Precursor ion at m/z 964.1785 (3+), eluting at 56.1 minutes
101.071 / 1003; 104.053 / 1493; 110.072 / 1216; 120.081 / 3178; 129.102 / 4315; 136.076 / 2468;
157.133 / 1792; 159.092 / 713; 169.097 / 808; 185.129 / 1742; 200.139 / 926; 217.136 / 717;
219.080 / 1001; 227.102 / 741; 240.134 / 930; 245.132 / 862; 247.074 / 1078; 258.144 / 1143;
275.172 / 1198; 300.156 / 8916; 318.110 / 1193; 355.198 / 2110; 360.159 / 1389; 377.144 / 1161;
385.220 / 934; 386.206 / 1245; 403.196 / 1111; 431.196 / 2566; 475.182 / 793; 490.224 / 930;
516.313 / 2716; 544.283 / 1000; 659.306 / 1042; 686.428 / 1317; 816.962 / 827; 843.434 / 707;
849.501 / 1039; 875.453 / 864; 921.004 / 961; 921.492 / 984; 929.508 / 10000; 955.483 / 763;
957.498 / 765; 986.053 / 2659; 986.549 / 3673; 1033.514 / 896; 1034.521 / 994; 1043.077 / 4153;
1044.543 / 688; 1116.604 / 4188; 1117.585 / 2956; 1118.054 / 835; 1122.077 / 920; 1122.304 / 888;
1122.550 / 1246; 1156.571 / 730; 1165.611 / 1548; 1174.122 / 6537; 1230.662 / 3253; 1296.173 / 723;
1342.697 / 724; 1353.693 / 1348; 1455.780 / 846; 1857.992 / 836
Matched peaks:
m/z 275.172: y2 +QK
m/z 516.313: y4 +LQ
m/z 686.428: y6 +GI
m/z 1857.992: y16
m/z 929.508: y16²⁺
m/z 986.053: y17²⁺ +L
m/z 1043.077: y18²⁺ +N
m/z 1116.604: y19²⁺ +F
m/z 1174.122: y20²⁺ +D
m/z 1230.662: y21²⁺ +L
m/z 1296.173: y22²⁺ +M
m/z 1353.693: y23²⁺ +D
m/z 185.129: b2 +LA
m/z 300.156: b3 +D
m/z 431.196: b4 +M
m/z 544.283: b5 +L
m/z 659.306: b6 +D
m/z 1033.514: b9 +FNL
m/z 129.102: y1-H2O
m/z 258.144: y2-NH3
m/z 385.220: y3-H2O
m/z 386.206: y3-NH3
m/z 921.004: y16-NH3²⁺
m/z 1165.611: y20-NH3²⁺
m/z 1122.550: b20-H2O²⁺
m/z 157.133: a2
m/z 217.136: ML-CO internal
m/z 219.080: DM-CO internal
m/z 227.102: PE internal
m/z 245.132: ML internal
m/z 247.074: DM internal
m/z 318.110: ADM internal
m/z 360.159: DML internal
m/z 377.144: DFN internal
m/z 101.071: Q immonium
m/z 104.053: M immonium
m/z 120.081: F immonium
m/z 136.076: Y immonium
m/z 986.549: y17²⁺+i
m/z 1034.521: b9+i
Interpretation: LADMLDFNLPEAVVEREVYGILQQK
Confidence in the match: very likely, 90%
Mods: none | Monoisotopic mass: 2889.4946 Da | Share of listed intensity explained: 79% | Bond coverage: 11 of 24 | Protein's organism: Akkermansia muciniphila

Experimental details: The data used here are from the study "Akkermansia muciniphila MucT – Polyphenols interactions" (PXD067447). The sample was taken from Akkermansia muciniphila ATCC BAA-835. Sample details: strain: MucT (ATCC BAA-835); material: cells; medium: basal medium; treatment: vehicle control; time: 21 h. enzyme=trypsin. MS/MS on Orbitrap Exploris 480, fragmentation by HCD.